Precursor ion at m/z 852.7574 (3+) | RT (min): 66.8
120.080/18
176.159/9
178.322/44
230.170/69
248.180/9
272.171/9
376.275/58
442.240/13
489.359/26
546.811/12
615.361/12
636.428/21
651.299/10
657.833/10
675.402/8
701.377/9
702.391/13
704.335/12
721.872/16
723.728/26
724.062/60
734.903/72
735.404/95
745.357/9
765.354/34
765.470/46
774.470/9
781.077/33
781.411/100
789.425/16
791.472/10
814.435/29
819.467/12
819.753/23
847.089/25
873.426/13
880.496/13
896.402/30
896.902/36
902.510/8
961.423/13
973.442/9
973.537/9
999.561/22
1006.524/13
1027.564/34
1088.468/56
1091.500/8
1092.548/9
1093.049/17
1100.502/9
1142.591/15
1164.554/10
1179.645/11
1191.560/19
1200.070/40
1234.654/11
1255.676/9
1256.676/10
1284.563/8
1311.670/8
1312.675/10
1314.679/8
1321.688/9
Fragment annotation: {"imm. F": 120.080, "cleaved tag": 230.170, "y1": 376.275, "DGRI internal": 442.240, "y2": 489.359, "y3": 636.428, "b9^2": 651.299, "y10^2": 734.903, "y10^2 13C": 735.404, "b4": 745.357, "b11^2": 765.354, "y4": 765.470, "prec-17^3": 847.089, "y5": 880.496, "b13^2": 896.402, "b13^2 13C": 896.902, "b6": 973.442, "y6": 1027.564, "b7": 1088.468, "y7": 1142.591, "y8": 1255.676, "y8 13C": 1256.676, "b9-17": 1284.563}
ID: (tmt)-DGDK(succ)NNDGRIDFDEFLK(tmt) (very likely)
Elemental formula: C105[13C]8H172N26[15N]2O39
Theoretical neutral mass: 2555.2546 Da
Precursor error: -1.6 ppm
Share of listed intensity explained: 50%
Source protein: Troponin C, skeletal muscle (Tnnc2, P20801)
Order not shown by the fragments: D1-K4, G8-R9

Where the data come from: The sample is from Mus musculus. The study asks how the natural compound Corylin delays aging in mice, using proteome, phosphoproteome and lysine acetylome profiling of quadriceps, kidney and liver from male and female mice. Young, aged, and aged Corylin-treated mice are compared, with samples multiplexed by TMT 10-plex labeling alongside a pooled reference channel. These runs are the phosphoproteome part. Conditions of this sample: strain: C57BL/6J; material: quadriceps muscle; extract: TiO2 phosphopeptide enrichment (acetyl-lysine flow-through); sex: female; mixed groups: young, aged, aged + Corylin, pooled reference. The digestion used trypsin. Spectra from Orbitrap Fusion Lumos.